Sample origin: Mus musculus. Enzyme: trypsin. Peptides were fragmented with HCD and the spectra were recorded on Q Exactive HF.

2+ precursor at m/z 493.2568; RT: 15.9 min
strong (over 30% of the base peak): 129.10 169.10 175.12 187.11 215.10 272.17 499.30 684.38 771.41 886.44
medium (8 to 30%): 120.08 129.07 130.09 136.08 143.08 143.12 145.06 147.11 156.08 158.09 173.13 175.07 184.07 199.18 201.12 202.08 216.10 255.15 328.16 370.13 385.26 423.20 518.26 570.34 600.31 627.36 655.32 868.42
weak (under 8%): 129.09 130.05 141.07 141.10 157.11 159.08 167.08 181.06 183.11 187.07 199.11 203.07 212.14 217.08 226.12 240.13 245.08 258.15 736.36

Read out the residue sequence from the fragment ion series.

From precursor m/z 493.2568 and charge 2+, the neutral mass comes to 984.499 Da.

Start at 19.018 (water plus a proton) and follow the y series from the C-terminus:
y1 175.12: +156.10 = R
y2 272.17: +97.05 = P
y3 385.26: +113.09 = L/I
y4 499.30: +114.04 = N
y5 570.34: +71.04 = A
y6 627.36: +57.02 = G
y7 684.38: +57.02 = G
y8 771.41: +87.03 = S
y9 886.44: +115.03 = D
Mass difference, last y ion to MH+: 99.07 = V

The sequence assigned to this spectrum is VDSGGANLPR, and its computed mass is 984.499 Da. Note that the steps do not separate L from I.

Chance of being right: 99%
Identified fragments:
175.12: y1
272.17: y2
385.26: y3
499.30: y4
570.34: y5
627.36: y6
684.38: y7
771.41: y8
886.44: y9
215.10: b2
157.11: y1-H2O
158.09: y1-NH3
255.15: y2-NH3
868.42: y9-H2O
187.11: a2
129.07: internal GA
145.06: internal SG
175.07: internal DS-CO
184.07: internal SGG-H2O
202.08: internal SGG
203.07: internal DS